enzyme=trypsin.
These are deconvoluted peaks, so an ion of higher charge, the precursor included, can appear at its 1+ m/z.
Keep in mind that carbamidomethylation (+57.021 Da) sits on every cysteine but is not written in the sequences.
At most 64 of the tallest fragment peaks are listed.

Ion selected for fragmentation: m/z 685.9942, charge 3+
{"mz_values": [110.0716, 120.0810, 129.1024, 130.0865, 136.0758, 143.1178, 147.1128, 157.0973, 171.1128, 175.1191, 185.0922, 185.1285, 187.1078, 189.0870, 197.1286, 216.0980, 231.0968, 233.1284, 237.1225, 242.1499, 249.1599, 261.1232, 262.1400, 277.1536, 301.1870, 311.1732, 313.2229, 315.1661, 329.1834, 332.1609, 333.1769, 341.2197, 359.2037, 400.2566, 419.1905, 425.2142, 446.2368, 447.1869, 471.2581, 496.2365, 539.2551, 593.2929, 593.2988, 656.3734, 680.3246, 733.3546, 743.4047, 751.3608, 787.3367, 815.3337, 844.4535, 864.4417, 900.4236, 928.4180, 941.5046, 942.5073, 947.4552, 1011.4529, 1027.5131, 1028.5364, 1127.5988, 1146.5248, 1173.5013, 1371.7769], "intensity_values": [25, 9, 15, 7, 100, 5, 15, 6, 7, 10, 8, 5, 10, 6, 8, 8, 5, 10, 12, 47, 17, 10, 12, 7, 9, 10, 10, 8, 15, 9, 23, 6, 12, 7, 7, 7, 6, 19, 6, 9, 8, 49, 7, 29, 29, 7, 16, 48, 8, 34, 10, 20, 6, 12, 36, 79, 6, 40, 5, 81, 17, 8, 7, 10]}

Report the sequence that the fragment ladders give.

The 3+ precursor ion, m/z 685.9942, has neutral mass 2054.961 Da.

y series, read from the C-terminus, starting from water plus a proton (19.018):
y1 147.1128: +128.0950 = K
y2 262.1400: +115.0272 = D
y3 333.1769: +71.0369 = A
y4 496.2365: +163.0596 = Y
y5 593.2929: +97.0564 = P
y6 680.3246: +87.0317 = S
y7 751.3608: +71.0362 = A
y8 864.4417: +113.0809 = L/I
y9 1027.5131: +163.0714 = Y
Beyond the last y ion, up to the whole peptide (MH+): 1028.45 = a stretch that the mass alone does not identify

Starting from a proton (1.007), the b series reads from the N-terminus:
b2 189.0870: +188.0797 = perhaps G + M, or S + T (order unknown)
b4 425.2142: +236.1272 = perhaps H + V (order unknown)
b5 539.2551: +114.0409 = N
b7 815.3337: +276.0786 = perhaps E + M(+15.99) (order unknown)
b8 928.4180: +113.0843 = L/I

Across the two ladders, b 928.4180 to the complement of y 1027.5131: 101.04 = T

From these steps alone: [gap 188.0797][gap 236.1272]N[gap 276.0786]LTYLASPYADK. L stands for leucine or isoleucine, which have the same mass.

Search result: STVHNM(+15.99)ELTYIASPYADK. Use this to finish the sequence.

ST accounts for the 188.0797 gap (calc. 188.080).
VH accounts for the 236.1272 gap (calc. 236.127).
M(+15.99)E accounts for the 276.0786 gap (calc. 276.078).
The peptide's calculated mass is 2054.962 Da.

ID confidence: high
Fragment annotation:
H immonium: 110.0716
y1-H2O+: 129.1024
y1-NH3+: 130.0865
Y immonium: 136.0758
y1+: 147.1128
int SP-CO: 157.0973
int SP: 185.0922
int IA: 185.1285
b2+: 189.0870
int PY-CO: 233.1284
int YI-CO: 249.1599
int PY: 261.1232
y2+: 262.1400
int YI: 277.1536
y3-H2O+: 315.1661
int PYA: 332.1609
y3+: 333.1769
int ASPY: 419.1905
b4+: 425.2142
int PYAD: 447.1869
y4+: 496.2365
b5+: 539.2551
y5+: 593.2929
y6+: 680.3246
y7-H2O+: 733.3546
y7+: 751.3608
a7+: 787.3367
b7+: 815.3337
y8+: 864.4417
a8+: 900.4236
b8+: 928.4180
b9-H2O+: 1011.4529
y9+: 1027.5131